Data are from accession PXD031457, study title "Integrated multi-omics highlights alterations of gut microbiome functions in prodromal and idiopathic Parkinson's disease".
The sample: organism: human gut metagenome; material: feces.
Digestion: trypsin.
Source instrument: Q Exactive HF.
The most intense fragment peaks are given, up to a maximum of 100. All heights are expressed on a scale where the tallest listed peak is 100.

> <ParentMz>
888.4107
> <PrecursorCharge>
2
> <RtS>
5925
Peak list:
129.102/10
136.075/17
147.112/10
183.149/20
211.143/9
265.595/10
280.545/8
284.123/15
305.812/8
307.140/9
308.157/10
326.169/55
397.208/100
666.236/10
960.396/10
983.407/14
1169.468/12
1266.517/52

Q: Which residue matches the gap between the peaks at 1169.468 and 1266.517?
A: The difference is 97.049, which corresponds to proline (P), residue mass 97.053.

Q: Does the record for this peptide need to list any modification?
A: Yes (carbamidomethylation on C15).

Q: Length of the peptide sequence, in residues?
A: Residues: 16.

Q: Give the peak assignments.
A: y1-H2O (129.102) | y1 (147.112) | int(PL-CO) (183.149) | int(PL) (211.143) | int(PAD) (284.123) | y2 (307.140) | b3-H2O (308.157) | b3 (326.169) | b4 (397.208) | y5 (666.236) | y8 (983.407) | y10 (1169.468) | y11 (1266.517)

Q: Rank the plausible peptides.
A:
1. DPLAIPADLGFDEDC(+57.02)K | very strong, 99%